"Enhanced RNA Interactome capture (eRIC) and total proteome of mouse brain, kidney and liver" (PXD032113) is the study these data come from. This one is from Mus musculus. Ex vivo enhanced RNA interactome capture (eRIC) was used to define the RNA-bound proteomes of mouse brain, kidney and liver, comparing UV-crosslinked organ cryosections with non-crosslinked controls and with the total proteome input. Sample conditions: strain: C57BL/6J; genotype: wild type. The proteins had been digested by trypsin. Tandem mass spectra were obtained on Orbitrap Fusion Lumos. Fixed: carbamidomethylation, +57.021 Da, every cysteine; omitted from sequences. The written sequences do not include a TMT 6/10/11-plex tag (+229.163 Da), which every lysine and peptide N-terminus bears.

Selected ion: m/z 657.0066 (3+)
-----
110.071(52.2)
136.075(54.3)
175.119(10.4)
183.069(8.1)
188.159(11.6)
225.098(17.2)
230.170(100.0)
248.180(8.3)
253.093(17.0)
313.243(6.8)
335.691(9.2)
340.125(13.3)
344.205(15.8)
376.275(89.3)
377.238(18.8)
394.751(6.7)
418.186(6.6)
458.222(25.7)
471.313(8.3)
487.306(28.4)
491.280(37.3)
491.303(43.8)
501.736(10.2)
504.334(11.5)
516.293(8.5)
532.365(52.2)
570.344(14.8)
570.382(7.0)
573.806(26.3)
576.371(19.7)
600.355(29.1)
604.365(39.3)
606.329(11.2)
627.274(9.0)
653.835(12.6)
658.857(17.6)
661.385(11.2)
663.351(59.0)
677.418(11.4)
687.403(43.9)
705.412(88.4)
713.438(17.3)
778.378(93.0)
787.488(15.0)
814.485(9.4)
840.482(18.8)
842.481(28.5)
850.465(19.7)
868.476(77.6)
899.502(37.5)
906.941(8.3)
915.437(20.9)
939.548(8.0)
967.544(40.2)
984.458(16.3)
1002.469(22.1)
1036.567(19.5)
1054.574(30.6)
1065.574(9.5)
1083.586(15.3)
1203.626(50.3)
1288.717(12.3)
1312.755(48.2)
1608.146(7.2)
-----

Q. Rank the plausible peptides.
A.
1) FNLTYVSHDGDDK, secure, 99%

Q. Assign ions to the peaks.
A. {"110.071": "immonium H", "136.075": "immonium Y", "225.098": "int(SH)", "230.170": "whole tag", "253.093": "int(HD)", "340.125": "int(SHD)", "376.275": "y1", "377.238": "b1", "458.222": "y6^2", "491.280": "b2", "491.303": "y2", "501.736": "y7^2", "576.371": "a3", "604.365": "b3", "606.329": "y3", "653.835": "b9^2", "663.351": "y4", "677.418": "a4", "687.403": "b4-18", "705.412": "b4", "778.378": "y5", "840.482": "a5", "850.465": "b5-18", "868.476": "b5", "915.437": "y6", "939.548": "a6", "967.544": "b6", "984.458": "y7-18", "1002.469": "y7", "1036.567": "b7-18", "1054.574": "b7"}

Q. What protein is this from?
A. Threonine--tRNA ligase 1, cytoplasmic (Tars1, Q9D0R2), residues 570 to 582.

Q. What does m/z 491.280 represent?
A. The signal at m/z 491.280 is annotated b2: the first 2 residues (FN), charge 1+.